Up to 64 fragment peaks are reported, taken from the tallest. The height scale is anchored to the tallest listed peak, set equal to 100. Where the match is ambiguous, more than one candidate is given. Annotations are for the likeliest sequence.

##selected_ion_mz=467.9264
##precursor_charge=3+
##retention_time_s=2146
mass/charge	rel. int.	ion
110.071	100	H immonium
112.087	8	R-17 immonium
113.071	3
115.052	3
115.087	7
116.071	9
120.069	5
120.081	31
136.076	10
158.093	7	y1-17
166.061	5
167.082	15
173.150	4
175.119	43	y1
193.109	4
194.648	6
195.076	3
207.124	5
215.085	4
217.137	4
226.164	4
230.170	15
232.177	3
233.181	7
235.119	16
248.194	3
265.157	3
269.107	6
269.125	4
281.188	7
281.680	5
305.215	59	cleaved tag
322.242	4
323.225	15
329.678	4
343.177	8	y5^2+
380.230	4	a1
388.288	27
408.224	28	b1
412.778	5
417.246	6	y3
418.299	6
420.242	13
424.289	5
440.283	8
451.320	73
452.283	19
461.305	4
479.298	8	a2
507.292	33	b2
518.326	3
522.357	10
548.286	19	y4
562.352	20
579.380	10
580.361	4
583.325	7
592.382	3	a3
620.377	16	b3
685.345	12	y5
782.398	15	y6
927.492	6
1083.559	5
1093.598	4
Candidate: (tmtpro)-CVLPHMIER, probability 99%
Chemical formula: C55[13C]7H105N15[15N]2O15S2; Calculated monoisotopic mass: 1400.7593 Da; Precursor error: -1.4 ppm; Share of listed intensity explained: 45%; From protein: Dehydrogenase/reductase SDR family member 7 (DHRS7, Q9Y394); Location: 172-180; Organism: Homo sapiens; Order taken from the database: I7-E8

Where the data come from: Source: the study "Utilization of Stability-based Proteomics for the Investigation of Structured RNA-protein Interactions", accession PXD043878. Biological source: Homo sapiens. Sample conditions: strain: LNCaP; material: nuclear lysate. Cleaved with trypsin. The peptide ions were fragmented by HCD; the mass spectrometer was Orbitrap Exploris 480.